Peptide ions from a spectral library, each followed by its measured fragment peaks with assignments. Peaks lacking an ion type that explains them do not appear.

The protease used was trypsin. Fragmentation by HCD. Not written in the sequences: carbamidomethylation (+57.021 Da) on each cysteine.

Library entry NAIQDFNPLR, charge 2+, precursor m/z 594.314
158.093 72 a2
175.120 11 y1
186.088 47 b2
299.174 35 b3
385.257 12 y3
646.369 38 y5
761.400 37 y6
872.422 21 y7-NH3
889.456 100 y7
1002.539 31 y8
Probability correct: 99%

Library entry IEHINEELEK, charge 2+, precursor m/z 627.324
147.113 38 y1
215.140 19 a2
223.156 17 HI-CO internal
243.136 11 b2
251.152 24 HI internal
258.146 18 y2-H2O
267.111 10 EH internal
276.159 13 y2
380.192 47 b3
389.237 11 y3
493.282 14 b4
506.261 100 y8(2+)
561.777 15 y9-H2O(2+)
736.364 24 b6
761.360 45 y6
865.407 28 b7
874.450 45 y7
1011.512 23 y8
Probability correct: 99%

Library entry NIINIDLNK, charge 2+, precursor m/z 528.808
129.102 58 y1-H2O
130.086 16 y1-NH3
147.113 36 y1
200.140 100 a2
228.134 43 b2
244.131 6 y2-NH3
261.157 16 y2
343.161 10 NID internal
374.239 6 y3
602.351 7 y5
699.372 8 y6-NH3
716.394 17 y6
812.448 8 y7-NH3
829.478 28 y7
Probability correct: 99%

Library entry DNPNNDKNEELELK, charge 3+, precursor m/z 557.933
202.084 36 a2
212.067 25 b2-H2O
213.052 37 b2-NH3
230.078 70 b2
242.187 21 y2-H2O
260.198 62 y2
389.241 24 y3
481.578 35 y12(3+)
502.325 31 y4
631.369 24 y5
673.336 34 y11(2+)
721.860 100 y12(2+)
Probability correct: 99%

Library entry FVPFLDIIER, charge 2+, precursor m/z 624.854
175.119 15 y1
219.150 70 a2
247.146 15 b2
304.162 8 y2
417.248 10 y3
501.788 38 y8(2+)
530.332 22 y4
645.361 54 y5
758.442 100 y6
905.511 78 y7
1002.568 91 y8
Probability correct: 99%